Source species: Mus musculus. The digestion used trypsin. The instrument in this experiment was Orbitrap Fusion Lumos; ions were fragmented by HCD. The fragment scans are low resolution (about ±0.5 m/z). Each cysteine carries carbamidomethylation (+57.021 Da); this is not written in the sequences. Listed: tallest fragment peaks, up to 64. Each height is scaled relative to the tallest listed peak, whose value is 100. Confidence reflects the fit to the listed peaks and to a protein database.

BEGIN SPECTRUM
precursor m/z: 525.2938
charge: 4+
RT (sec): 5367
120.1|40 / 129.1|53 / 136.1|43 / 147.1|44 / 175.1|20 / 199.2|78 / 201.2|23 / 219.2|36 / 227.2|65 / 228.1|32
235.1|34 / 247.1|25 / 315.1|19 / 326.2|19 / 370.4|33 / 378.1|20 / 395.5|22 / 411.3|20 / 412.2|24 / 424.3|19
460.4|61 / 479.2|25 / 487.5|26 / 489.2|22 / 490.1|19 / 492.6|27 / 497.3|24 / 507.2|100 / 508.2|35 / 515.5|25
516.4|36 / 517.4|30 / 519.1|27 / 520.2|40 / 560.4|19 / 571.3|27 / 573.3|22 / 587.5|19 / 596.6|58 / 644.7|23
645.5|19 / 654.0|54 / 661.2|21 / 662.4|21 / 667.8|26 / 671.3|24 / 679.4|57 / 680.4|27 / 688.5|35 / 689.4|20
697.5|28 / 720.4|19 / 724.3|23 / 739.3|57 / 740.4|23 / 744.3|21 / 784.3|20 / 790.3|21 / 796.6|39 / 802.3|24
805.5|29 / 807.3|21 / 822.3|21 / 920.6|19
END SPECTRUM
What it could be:
1) LLVYDTSDGTLLQPLKGHK (almost certain)
PTMs: none
Formula: C95H156N24O29
Calculated monoisotopic mass: 2097.1470 Da
Mass error: -0.4 ppm
Intensity explained: 34%
Bonds covered: 11 of 18
Marked peaks:
  129.1 y(1)-H2O
  136.1 imm. Y
  147.1 y(1)
  199.2 a(2)
  227.2 b(2)
  235.1 y(4)++
  326.2 b(3)
  489.2 b(4)
  596.6 y(11)++
  654.0 y(12)++
  662.4 y(6)-NH3 or y(18)+++
  679.4 y(6)
  680.4 y(6) isotope
  697.5 y(13)++
  805.5 y(15)++
  807.3 y(7)
  920.6 y(8)